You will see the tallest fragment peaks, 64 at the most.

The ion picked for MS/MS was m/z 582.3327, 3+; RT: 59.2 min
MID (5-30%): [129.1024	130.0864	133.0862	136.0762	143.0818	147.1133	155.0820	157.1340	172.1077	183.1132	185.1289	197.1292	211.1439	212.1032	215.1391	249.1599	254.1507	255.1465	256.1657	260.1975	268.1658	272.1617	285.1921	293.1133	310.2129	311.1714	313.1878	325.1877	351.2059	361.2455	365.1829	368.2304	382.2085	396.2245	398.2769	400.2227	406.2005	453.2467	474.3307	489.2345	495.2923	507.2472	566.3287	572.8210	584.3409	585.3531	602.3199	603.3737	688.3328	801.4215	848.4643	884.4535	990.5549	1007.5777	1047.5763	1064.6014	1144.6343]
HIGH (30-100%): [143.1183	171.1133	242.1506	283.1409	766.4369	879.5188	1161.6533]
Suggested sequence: GLAALSAPGQIYELTLK
Posterior probability: 0.98
Formula: C80H133N19O24
Precursor error: -0.5 ppm
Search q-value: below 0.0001
From protein: Altered inheritance of mitochondria protein 24, mitochondrial (FUG_LOCUS356327, A0A2H3G1E1)
Taxon: Gibberella zeae
Precursor neutral mass: 1743.976 Da
Interpreted peaks: {"147.1133": "y1 +K", "260.1975": "y2 +L", "361.2455": "y3 +T", "474.3307": "y4 +L", "603.3737": "y5 +E", "766.4369": "y6 +Y", "879.5188": "y7 +I", "1007.5777": "y8 +Q", "1064.6014": "y9 +G", "1161.6533": "y10 +P", "171.1133": "b2 +GL", "242.1506": "b3 +A", "313.1878": "b4 +A", "584.3409": "b7 +LSA", "129.1024": "y1-H2O", "130.0864": "y1-NH3", "990.5549": "y8-NH3", "1047.5763": "y9-NH3", "1144.6343": "y10-NH3", "572.8210": "y10-NH3 2+", "495.2923": "b6-H2O", "566.3287": "b7-H2O", "848.4643": "b10-H2O", "143.1183": "a2", "285.1921": "a4", "143.0818": "AA internal", "155.0820": "PG internal", "157.1340": "LA-CO internal", "185.1289": "LA internal", "197.1292": "LT-H2O internal", "215.1391": "LT internal", "254.1507": "ALS-H2O internal", "256.1657": "LAA internal", "272.1617": "ALS internal", "283.1409": "PGQ internal", "293.1133": "YE internal", "396.2245": "PGQI internal", "406.2005": "IYE internal", "507.2472": "YELT internal", "688.3328": "PGQIYE internal", "136.0762": "imm. Y"}

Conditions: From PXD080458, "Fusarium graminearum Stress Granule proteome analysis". Derived from Fusarium graminearum. The sample: extract: stress granule-enriched fraction. Proteolysis was carried out with trypsin. For these measurements the instrument was Q Exactive.